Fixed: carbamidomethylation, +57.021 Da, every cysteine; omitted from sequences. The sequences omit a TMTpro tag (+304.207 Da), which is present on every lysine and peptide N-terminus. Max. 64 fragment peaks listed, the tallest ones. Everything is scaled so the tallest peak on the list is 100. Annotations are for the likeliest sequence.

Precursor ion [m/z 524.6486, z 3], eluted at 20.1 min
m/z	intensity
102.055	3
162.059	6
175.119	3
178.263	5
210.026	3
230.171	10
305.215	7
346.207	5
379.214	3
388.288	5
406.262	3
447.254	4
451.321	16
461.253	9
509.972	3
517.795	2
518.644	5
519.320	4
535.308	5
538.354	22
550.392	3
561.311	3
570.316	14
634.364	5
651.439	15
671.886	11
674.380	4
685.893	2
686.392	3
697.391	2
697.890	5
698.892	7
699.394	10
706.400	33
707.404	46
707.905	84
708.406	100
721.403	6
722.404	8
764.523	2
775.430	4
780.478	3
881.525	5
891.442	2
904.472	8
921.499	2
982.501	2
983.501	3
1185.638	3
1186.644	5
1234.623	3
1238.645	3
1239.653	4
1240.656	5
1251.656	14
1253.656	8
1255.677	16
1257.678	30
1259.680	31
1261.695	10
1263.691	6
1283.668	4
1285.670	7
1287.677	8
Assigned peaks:
102.055 immonium E
305.215 intact tag
346.207 b3++
406.262 b1
451.321 y1
461.253 b5++
517.795 b6++
518.644 precursor-H2O+++
519.320 y6++
535.308 b2
538.354 y2
561.311 b7++
651.439 y3
674.380 b3-NH3
775.430 b4-NH3
780.478 y4
881.525 y5
904.472 b5-NH3
921.499 b5
Leading candidate: TERTEISK
Match confidence: high
Precursor error: +4.1 ppm | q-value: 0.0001 | Species: Mus musculus

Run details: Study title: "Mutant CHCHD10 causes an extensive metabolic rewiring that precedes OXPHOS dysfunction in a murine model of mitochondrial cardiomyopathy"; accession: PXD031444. The analysed material came from Mus musculus. Experimental condition: material: heart. Digestion enzyme: trypsin. The fragmentation method was HCD, and the measurements were made on Orbitrap Fusion Lumos.